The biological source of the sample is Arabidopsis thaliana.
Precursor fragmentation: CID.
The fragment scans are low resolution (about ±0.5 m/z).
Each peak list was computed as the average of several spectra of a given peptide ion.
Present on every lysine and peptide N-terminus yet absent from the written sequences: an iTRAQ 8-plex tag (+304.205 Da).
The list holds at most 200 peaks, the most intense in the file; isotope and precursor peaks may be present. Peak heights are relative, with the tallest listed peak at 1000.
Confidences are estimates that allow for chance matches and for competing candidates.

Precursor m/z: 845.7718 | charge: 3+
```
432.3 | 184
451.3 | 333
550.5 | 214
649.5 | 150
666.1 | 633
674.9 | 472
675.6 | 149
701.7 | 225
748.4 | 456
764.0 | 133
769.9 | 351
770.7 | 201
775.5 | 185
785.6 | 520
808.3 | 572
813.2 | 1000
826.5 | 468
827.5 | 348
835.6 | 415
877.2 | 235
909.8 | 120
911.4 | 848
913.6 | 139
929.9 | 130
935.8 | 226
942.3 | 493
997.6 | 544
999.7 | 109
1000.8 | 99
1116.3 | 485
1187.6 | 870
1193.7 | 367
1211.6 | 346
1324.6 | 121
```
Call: FSFVPDLTHYLYTNNMLR
Chance of being right: 90%
Alternative assignments: none found
Formula: C111[13C]7H175N28[15N]O31S; Monoisotopic mass: 2534.2935 Da; Source protein: Clathrin heavy chain 2 (CHC2, Q0WLB5); Location: 795-812
Annotation: 813.2 = b11²⁺ | 1187.6 = y9 | 911.4 = y7 | 997.6 = b6 | 785.6 = b4 | 674.9 = b9²⁺ | 748.4 = y6 | 1193.7 = b8-H2O | 769.9 = y12²⁺ | 1211.6 = b8 | 1324.6 = y10